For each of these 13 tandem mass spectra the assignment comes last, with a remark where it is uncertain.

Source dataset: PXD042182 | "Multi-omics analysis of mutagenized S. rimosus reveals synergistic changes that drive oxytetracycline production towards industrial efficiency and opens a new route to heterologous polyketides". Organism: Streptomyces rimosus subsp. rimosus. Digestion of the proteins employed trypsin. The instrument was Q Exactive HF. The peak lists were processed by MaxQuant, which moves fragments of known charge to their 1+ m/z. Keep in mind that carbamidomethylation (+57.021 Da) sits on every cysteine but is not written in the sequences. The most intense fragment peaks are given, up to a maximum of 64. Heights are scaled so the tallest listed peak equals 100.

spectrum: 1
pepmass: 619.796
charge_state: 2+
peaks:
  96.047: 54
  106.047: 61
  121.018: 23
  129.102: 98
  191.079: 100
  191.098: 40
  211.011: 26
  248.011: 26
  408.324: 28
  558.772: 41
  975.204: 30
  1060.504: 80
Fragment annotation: none
Best match: KM[Oxidation]DRDVSSER (possible, 55%); anything else (possible, 45%)

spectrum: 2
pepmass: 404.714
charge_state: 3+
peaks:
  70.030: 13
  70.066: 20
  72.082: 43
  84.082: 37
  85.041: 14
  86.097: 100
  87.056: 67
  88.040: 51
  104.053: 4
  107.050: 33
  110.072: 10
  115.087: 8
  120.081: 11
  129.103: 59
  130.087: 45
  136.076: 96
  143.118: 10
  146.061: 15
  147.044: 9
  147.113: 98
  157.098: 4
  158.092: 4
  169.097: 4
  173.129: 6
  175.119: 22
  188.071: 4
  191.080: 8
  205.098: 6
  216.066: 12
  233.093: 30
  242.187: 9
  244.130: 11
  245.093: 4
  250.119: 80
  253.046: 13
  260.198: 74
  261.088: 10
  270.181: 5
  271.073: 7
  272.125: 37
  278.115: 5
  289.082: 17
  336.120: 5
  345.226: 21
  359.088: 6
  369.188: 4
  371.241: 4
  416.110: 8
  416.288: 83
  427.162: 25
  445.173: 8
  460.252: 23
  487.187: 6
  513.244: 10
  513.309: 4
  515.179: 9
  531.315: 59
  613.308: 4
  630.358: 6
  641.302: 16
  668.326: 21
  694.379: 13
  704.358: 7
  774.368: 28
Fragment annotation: none
Best match: not identified

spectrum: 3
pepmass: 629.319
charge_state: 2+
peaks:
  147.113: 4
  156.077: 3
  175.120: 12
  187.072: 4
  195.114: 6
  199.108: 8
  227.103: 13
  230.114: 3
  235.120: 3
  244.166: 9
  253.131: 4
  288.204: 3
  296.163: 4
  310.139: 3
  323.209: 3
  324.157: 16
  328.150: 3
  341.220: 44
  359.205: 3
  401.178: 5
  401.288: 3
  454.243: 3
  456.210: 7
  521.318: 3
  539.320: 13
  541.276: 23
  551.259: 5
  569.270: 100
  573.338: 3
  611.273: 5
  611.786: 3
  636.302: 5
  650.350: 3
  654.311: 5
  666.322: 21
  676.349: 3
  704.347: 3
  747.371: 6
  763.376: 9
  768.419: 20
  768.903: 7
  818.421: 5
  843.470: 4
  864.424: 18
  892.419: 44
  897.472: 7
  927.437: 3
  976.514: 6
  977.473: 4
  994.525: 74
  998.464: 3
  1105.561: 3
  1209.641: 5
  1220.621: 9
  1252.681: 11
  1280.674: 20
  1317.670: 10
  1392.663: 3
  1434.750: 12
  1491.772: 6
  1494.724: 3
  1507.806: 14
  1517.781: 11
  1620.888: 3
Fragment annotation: none
Best match: unassigned

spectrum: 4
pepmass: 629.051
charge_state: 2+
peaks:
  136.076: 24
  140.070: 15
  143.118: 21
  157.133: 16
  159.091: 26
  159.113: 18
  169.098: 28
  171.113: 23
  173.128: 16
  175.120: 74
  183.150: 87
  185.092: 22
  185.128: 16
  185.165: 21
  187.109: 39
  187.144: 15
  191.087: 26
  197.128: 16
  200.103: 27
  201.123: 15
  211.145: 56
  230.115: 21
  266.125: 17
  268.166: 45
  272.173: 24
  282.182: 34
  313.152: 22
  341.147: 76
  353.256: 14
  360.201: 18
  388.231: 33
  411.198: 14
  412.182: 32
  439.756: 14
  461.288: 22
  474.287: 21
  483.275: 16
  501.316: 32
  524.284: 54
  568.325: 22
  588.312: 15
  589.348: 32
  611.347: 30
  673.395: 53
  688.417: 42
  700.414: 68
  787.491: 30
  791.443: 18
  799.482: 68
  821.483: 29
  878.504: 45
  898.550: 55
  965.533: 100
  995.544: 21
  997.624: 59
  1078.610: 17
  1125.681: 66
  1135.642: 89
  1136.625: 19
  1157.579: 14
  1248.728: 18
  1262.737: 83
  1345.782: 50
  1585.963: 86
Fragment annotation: none
Best match: unknown

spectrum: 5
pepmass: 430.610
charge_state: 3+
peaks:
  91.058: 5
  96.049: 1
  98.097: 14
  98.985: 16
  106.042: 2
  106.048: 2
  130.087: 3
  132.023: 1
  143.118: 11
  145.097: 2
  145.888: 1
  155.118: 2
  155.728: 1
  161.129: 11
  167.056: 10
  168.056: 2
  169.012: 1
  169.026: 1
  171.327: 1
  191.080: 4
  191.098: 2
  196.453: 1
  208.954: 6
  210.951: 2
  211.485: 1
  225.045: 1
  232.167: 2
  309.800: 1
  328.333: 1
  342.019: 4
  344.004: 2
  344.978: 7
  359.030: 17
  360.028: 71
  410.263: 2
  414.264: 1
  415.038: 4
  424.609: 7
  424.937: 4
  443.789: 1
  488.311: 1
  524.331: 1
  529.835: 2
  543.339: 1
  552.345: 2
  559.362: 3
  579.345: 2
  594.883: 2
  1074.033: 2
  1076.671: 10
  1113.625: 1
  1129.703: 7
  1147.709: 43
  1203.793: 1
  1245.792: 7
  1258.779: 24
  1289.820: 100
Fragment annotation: none
Best match: unidentified

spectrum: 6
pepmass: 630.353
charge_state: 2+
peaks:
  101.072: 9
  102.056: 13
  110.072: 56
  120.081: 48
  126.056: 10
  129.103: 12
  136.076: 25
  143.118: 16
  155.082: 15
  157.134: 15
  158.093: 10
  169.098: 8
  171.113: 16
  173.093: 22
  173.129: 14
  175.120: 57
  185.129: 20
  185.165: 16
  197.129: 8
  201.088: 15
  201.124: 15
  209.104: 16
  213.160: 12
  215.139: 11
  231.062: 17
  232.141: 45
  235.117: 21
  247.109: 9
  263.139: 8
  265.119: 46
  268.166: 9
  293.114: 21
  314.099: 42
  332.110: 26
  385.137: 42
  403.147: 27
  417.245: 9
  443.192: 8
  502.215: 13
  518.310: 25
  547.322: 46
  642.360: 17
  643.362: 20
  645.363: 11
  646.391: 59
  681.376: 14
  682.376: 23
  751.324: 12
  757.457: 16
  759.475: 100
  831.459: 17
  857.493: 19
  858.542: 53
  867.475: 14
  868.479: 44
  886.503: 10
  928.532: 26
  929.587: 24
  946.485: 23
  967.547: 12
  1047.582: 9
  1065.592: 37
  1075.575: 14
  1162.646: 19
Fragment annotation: none
Best match: no confident match

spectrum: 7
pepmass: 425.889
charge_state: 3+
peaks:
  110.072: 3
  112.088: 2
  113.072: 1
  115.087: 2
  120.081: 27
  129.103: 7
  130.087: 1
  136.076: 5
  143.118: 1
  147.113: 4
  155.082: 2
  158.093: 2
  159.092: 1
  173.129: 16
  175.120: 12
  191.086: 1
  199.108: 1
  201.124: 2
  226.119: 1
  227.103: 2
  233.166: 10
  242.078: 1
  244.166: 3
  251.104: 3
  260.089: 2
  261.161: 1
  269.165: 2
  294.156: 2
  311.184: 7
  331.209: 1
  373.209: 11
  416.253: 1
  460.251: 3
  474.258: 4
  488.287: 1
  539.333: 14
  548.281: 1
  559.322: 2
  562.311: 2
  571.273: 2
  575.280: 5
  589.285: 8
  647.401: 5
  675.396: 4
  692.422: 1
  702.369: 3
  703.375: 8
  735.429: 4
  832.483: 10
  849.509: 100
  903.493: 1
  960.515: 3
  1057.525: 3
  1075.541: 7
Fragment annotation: none
Best match: none found

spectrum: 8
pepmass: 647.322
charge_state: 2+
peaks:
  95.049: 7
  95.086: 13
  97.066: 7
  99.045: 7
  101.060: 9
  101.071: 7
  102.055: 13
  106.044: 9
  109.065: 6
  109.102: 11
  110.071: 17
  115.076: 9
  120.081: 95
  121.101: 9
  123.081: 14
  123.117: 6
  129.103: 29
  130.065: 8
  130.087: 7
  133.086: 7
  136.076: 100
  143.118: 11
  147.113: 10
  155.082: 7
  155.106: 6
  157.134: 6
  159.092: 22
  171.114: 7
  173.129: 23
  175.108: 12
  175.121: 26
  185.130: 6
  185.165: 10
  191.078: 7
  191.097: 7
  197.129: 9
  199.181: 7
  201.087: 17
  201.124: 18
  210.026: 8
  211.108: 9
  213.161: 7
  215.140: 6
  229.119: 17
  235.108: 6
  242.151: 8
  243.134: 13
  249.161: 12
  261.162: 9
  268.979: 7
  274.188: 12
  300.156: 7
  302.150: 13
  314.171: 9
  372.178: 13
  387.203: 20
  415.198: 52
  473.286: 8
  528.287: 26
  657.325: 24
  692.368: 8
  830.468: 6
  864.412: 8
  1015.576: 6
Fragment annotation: none
Best match: unassigned

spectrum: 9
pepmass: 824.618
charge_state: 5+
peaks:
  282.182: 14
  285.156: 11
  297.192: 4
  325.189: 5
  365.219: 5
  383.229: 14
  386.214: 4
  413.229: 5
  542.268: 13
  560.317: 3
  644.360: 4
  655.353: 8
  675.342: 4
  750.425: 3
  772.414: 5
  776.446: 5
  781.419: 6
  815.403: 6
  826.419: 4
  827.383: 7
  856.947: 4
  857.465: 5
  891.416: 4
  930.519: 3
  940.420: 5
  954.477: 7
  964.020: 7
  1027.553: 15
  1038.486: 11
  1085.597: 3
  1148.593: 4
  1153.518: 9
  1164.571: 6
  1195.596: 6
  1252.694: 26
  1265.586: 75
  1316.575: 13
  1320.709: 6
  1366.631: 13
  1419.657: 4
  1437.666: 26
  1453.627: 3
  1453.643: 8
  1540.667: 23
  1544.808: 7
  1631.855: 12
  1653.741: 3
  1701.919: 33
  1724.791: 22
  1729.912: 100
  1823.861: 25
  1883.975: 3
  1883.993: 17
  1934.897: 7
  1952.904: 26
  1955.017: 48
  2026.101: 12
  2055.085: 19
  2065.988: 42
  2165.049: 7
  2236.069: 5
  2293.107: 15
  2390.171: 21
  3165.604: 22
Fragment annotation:
  560.317 y4+
  675.342 y5+ +D
  891.416 y7+ +TD
  1038.486 y8+ +F
  1153.518 y9+ +D
  1316.575 y10+ +Y
  1453.627 y11+ +H
  1540.667 y12+ +S
  1653.741 y13+ +I
  827.383 y13++
  1724.791 y14+ +A
  1823.861 y15+ +V
  1952.904 y16+ +E
  2065.988 y17+ +L
  2165.049 y18+ +V
  2236.069 y19+ +A
  2293.107 y20+ +G
  2390.171 y21+ +P
  1195.596 y21++
  3165.604 y29+
  413.229 b5+
  542.268 b6+ +E
  655.353 b7+ +L
  826.419 b9+ +NG
  954.477 b10+ +Q
  1320.709 b13+ +PLR
  781.419 b16++ +PGS
  1729.912 b18+ +PA
  1883.975 b20+ +PG
  1955.017 b21+ +A
  1027.553 b22++ +V
  1934.897 y16-H2O+
  1544.808 b16-NH3+
  772.414 b16-H2O++
  856.947 b18-NH3++
  1701.919 a18+
  285.156 int(LNG)
  325.189 int(PGAV)
Best match: RGAGAELNGQPLRPGSPAPGAVLEVAISHYDFTDDEQKR (confident, 99%)
Chemical formula: C178H280N54O59
Intensity explained: 65%
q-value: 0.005

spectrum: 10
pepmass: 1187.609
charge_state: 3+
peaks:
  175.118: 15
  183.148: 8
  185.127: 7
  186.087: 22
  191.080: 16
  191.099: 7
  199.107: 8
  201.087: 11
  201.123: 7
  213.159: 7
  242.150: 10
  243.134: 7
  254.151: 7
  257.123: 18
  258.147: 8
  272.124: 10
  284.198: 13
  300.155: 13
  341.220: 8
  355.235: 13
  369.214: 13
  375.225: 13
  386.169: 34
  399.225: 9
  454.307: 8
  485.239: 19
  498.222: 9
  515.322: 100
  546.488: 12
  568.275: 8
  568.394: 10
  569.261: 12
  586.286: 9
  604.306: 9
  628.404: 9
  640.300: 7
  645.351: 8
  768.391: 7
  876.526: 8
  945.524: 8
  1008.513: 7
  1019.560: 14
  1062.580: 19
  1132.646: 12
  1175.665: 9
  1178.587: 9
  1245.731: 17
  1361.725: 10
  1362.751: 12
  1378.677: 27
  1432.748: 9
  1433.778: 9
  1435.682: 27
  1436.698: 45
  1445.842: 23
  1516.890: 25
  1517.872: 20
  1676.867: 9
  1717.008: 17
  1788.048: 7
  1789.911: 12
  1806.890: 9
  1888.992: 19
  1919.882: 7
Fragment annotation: none
Best match: unassigned

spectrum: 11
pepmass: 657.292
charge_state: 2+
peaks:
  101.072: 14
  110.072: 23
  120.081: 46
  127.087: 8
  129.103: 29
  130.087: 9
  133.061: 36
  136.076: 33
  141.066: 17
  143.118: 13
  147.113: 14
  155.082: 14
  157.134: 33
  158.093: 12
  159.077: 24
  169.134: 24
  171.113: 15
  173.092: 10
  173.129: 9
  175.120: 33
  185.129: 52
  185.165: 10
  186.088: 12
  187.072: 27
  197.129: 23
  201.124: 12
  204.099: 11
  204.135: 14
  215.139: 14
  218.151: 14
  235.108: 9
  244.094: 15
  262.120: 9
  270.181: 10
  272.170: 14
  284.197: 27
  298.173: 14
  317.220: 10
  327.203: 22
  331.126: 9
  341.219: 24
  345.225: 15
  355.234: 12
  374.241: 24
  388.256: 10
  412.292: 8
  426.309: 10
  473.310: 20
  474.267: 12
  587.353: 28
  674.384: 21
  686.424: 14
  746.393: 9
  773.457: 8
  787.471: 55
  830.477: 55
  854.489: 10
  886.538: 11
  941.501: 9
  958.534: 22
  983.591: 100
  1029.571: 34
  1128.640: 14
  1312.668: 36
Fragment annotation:
  175.120 y1+ +R
  158.093 y1-NH3+
  129.103 a2+
  136.076 imm(Y)
Best match: VGASAGCRYCGR (possible, 40%); anything else (possible, 60%)

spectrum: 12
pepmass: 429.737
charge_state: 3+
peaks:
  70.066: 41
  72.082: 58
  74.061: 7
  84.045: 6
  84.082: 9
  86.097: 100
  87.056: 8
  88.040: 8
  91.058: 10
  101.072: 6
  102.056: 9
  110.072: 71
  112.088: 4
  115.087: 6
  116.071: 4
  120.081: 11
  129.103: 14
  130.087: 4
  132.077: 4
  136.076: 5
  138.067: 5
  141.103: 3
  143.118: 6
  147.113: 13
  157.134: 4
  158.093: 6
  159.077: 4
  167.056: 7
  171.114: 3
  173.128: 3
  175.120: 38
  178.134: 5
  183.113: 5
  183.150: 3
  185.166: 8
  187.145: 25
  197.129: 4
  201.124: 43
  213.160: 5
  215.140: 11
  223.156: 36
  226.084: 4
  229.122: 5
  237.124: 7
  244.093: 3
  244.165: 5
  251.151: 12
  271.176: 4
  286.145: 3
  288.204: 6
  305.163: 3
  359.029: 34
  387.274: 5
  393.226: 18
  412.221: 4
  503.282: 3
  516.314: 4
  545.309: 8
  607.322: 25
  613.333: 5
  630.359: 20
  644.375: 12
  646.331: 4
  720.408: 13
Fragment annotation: none
Best match: no confident match

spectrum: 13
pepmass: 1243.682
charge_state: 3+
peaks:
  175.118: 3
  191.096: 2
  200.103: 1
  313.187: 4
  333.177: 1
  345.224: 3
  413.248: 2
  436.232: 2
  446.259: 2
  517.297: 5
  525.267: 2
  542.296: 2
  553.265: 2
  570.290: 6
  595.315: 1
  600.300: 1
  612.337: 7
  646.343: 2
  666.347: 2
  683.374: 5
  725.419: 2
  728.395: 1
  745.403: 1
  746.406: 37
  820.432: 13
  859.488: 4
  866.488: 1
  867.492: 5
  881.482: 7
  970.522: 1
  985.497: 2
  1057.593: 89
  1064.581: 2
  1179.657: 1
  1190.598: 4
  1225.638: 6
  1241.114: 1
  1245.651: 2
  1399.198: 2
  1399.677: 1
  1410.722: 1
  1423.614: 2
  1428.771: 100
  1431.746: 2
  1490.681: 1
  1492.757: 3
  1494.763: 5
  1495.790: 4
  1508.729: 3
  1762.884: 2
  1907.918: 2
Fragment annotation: none
Best match: unidentified